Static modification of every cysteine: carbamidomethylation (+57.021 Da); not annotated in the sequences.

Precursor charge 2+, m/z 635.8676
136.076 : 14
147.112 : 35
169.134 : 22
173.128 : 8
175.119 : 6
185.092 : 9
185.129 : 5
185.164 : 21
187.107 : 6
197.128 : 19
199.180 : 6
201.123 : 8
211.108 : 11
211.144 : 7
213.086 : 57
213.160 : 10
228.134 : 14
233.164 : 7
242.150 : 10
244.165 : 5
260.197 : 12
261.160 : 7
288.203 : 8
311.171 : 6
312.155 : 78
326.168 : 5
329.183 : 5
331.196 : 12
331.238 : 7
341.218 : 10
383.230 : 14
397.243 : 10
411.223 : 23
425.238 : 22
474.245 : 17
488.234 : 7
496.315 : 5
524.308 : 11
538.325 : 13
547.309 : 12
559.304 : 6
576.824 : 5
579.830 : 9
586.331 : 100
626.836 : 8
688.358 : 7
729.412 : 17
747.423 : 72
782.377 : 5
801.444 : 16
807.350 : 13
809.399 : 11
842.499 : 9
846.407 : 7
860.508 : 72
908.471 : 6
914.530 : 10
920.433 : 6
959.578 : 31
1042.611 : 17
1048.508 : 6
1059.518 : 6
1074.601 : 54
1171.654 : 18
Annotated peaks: y(1) +K at 147.112 | y(2) +L at 260.197 | y(5) +SEA at 547.309 | y(7) +LS at 747.423 | y(8) +I at 860.508 | y(9) +V at 959.578 | y(10) +D at 1074.601 | y(11) +P at 1171.654 | y(11) 2+ at 586.331 | b(2) +VP at 197.128 | b(3) +D at 312.155 | b(4) +V at 411.223 | b(5) +I at 524.308 | y(7)-H2O at 729.412 | y(8)-H2O at 842.499 | a(2) at 169.134 | a(4) at 383.230 | a(5) at 496.315 | int(LS-CO) at 173.128 | int(PD-CO) at 185.092 | int(AL) at 185.129 | int(VI-CO) at 185.164 | int(LS) at 201.123 | int(PD) at 213.086 | int(VI) at 213.160 | int(PDVI) at 425.238 | int(PDVIL) at 538.325
ID: VPDVILSSEALK
Confidence: confident
Elemental formula: C57H99N13O19 | Monoisotopic mass: 1269.7180 Da | Cleavages seen: 8 of 11 | Neutral mass: 1269.721 Da

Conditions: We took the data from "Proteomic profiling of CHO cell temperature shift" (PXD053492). In terms of species, the sample is from Cricetulus griseus. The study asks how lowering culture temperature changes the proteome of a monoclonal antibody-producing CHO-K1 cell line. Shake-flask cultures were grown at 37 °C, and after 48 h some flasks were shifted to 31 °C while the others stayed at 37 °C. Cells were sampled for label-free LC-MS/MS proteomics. Recorded for this sample: strain: CHO-K1 (monoclonal antibody producing); material: cells; medium: SFM-II; treatment: 37 °C (no shift). Protease: trypsin. Instrument: Orbitrap Eclipse (fragmentation by HCD).